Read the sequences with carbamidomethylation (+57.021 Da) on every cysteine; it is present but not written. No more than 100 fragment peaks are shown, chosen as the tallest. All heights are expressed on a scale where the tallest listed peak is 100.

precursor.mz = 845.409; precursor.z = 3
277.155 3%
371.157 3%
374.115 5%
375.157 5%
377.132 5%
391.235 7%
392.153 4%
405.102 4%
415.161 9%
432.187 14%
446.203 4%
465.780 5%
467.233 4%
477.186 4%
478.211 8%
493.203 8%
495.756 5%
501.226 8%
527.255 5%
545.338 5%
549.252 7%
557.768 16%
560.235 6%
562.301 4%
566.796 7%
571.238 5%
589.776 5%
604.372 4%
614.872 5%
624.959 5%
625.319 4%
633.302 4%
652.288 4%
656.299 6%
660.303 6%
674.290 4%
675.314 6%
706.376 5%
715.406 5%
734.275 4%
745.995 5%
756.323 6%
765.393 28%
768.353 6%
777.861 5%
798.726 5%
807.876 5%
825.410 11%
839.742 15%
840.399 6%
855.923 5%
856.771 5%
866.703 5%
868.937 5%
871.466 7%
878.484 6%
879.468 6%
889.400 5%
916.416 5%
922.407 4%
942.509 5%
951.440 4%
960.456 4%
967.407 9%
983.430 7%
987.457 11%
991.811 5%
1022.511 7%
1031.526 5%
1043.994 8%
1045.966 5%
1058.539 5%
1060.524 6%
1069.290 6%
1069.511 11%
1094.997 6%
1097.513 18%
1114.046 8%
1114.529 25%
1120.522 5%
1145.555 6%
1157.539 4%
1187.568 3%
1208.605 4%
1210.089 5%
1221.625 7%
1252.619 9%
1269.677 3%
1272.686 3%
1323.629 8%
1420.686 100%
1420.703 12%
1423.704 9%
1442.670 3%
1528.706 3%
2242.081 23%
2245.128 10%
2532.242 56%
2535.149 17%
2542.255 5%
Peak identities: y3 391.235 | b9²⁺ 501.226 | b10-NH3²⁺ 549.252 | b10²⁺ 557.768 | b5-H2O 560.235 | b12-NH3²⁺ 633.302 | b14-NH3²⁺ 756.323 | y6 765.393 | b7-H2O 768.353 | precursor-NH3³⁺ 839.742 | y7 878.484 | b9-H2O 983.430 | y18²⁺ 1022.511 | b10-NH3 1097.513 | b10 1114.529 | b20-NH3²⁺ 1120.522 | y10 1252.619 | y11 1323.629 | y12 1420.703 | b14 1528.706
Rank 1: QYQASAHQSIPAMDQLSTWLMK - 90%
Mods: none
Theoretical neutral mass: 2533.2094 Da
Share of listed intensity explained: 25%
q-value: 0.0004
Species: Mus musculus
Precursor neutral mass: 2533.205 Da
Stretches of unproven order: Q1-A4, S5-S9, M13-D14, S17-W19, L20-K22

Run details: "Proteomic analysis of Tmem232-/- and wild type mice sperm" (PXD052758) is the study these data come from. Organism(s): Mus musculus. Conditions of this sample: material: sperm from caudal epididymis; time: 8 weeks old; multiplexed genotypes: Tmem232 knockout and wild type. Digestion of the proteins employed trypsin. Spectra were acquired on timsTOF Pro. Fragments with a clear isotope pattern were recalculated as singly charged ions.